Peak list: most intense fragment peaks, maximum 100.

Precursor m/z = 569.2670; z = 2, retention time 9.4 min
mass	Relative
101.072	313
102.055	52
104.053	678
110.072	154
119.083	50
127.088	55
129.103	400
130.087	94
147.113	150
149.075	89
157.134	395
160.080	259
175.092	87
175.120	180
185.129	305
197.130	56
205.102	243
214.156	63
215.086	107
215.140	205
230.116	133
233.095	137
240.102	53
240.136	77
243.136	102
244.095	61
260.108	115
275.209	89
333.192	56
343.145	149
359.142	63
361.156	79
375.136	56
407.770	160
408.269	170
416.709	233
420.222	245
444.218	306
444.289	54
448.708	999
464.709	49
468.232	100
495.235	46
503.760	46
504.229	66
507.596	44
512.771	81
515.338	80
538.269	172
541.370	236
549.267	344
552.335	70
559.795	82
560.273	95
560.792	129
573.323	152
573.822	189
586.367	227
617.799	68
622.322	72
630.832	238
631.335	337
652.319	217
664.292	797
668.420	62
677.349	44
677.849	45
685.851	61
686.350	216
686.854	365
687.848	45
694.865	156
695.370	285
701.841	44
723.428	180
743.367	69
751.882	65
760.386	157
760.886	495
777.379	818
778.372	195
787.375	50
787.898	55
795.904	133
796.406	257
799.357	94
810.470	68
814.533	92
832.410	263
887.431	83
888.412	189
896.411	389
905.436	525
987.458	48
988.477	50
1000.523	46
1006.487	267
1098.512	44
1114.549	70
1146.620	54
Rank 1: MTQLDESSAR (prob. 0.99)
Modified residues: none | Chemical formula: C44H76N14O19S | Error: +5.5 ppm | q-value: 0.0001 | Organism: Acididesulfobacillus acetoxydans
Peak annotations:
- 101.072: immonium Q
- 102.055: immonium E
- 104.053: immonium M
- 175.120: y1
- 205.102: a2
- 215.086: b2-H2O
- 233.095: b2
- 333.192: y3
- 343.145: b3-H2O
- 361.156: b3
- 420.222: y4
- 444.218: y8-H2O++
- 495.235: y9-NH3++
- 549.267: y5
- 664.292: y6
- 777.379: y7
- 887.431: y8-H2O
- 888.412: y8-NH3
- 905.436: y8
- 988.477: y9-H2O
- 1006.487: y9

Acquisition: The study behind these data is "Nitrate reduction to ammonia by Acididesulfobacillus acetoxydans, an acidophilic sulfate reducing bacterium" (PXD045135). Sample: Acididesulfobacillus acetoxydans. Recorded for this sample: strain: DSM 29876; material: cells; medium: anoxic basal medium with glycerol and yeast extract; time: mid-exponential phase; treatment: sulfate as electron acceptor (20 mM sulfate). The protease here was trypsin. Fragmentation by HCD; spectra measured on Orbitrap Exploris 480.